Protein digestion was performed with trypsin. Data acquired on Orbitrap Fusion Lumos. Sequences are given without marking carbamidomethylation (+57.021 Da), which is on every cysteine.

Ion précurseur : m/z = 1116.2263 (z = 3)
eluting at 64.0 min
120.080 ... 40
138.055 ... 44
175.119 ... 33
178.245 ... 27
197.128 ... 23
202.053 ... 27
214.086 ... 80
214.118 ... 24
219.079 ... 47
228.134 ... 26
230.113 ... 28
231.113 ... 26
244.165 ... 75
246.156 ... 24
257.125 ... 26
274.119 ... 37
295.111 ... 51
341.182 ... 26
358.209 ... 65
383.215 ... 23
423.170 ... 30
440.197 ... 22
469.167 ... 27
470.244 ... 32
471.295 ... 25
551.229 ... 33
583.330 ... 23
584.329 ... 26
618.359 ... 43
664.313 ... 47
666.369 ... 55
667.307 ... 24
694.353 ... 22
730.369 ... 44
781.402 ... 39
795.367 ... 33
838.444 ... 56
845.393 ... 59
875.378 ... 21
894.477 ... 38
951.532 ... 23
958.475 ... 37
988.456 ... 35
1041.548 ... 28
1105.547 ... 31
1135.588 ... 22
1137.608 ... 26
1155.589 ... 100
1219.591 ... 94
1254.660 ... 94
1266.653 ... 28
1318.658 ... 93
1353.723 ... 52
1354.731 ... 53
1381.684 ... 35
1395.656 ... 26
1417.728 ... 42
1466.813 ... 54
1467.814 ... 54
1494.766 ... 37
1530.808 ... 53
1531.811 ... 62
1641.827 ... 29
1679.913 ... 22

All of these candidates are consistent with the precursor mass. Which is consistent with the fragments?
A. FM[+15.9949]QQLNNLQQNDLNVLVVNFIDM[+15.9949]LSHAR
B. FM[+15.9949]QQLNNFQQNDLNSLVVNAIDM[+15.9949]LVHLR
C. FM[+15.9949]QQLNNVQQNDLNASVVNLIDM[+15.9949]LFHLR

Candidate A: FM[+15.9949]QQLNNLQQNDLNVLVVNFIDM[+15.9949]LSHAR. Number of matched b and y ions: 17 for A, 5 for B and 5 for C.

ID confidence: secure
Identified fragments:
- 1155.589: y10-CH4SO
- 1254.660: y11-CH4SO
- 1219.591: y10
- 1318.658: y11
- 1531.811: y13 13C
- 845.393: y7
- 666.369: y6-CH4SO
- 1467.814: y13-CH4SO 13C
- 1466.813: y13-CH4SO
- 1530.808: y13
- 1354.731: y12-CH4SO 13C
- 1353.723: y12-CH4SO
- 295.111: b2
- 664.313: b5
- 730.369: y6
- 1417.728: y12
- 120.080: Imm-F
- 894.477: y8-CH4SO
- 958.475: y8
- 988.456: b8-NH3
- 175.119: y1
- 551.229: b4
- 470.244: y4
- 1105.547: y9
- 423.170: b3
- 1041.548: y9-CH4SO
- 231.113: b2-CH4SO
- 246.156: y2
- 383.215: y3
- 583.330: y5
- 1679.913: y15-CH4SO
- 875.378: b7-NH3